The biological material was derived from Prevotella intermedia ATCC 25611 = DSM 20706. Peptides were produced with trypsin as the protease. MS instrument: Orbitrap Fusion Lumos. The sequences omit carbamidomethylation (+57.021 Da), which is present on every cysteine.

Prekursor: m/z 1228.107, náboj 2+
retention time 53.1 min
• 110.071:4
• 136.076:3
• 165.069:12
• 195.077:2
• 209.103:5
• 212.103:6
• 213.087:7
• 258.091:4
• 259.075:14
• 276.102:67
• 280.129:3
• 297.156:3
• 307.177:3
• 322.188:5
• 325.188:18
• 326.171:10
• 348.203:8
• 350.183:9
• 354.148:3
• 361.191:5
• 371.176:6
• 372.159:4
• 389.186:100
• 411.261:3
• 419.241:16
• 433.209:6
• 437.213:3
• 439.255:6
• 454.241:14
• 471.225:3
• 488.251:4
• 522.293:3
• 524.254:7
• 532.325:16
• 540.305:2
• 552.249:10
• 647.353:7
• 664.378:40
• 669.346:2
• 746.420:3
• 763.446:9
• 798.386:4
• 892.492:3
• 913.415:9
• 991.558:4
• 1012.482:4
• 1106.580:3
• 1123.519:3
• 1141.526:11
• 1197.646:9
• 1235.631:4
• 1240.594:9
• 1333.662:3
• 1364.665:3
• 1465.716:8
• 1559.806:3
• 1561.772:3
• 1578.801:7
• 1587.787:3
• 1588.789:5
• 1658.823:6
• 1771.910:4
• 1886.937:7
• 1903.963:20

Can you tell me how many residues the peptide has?
It has 21 residues.

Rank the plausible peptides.
#1 M[Oxidation]QLYPDILTEEDVEVPIHAIN | 99%

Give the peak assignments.
454.241: y4, 664.378: y6, 763.446: y7, 892.492: y8, 991.558: y9, 1106.580: y10, 1235.631: y11, 1364.665: y12, 1465.716: y13, 1578.801: y14, 1903.963: y17, 276.102: b2, 389.186: b3, 552.249: b4, 437.213: y4-NH3, 647.353: y6-NH3, 746.420: y7-NH3, 1561.772: y14-NH3, 1886.937: y17-NH3, 212.103: b2-CH4SO, 258.091: b2-H2O, 259.075: b2-NH3, 325.188: b3-CH4SO, 371.176: b3-H2O, 372.159: b3-NH3, 488.251: b4-CH4SO, 361.191: a3, 524.254: a4, 209.103: int. HA, 213.087: int. PD, 322.188: int. IHA, 326.171: int. PDI, 348.203: int. PIH, 419.241: int. PIHA, 439.255: int. PDIL, 532.325: int. PIHAI, 540.305: int. PDILT, 669.346: int. PDILTE, 110.071: immonium H, 136.076: immonium Y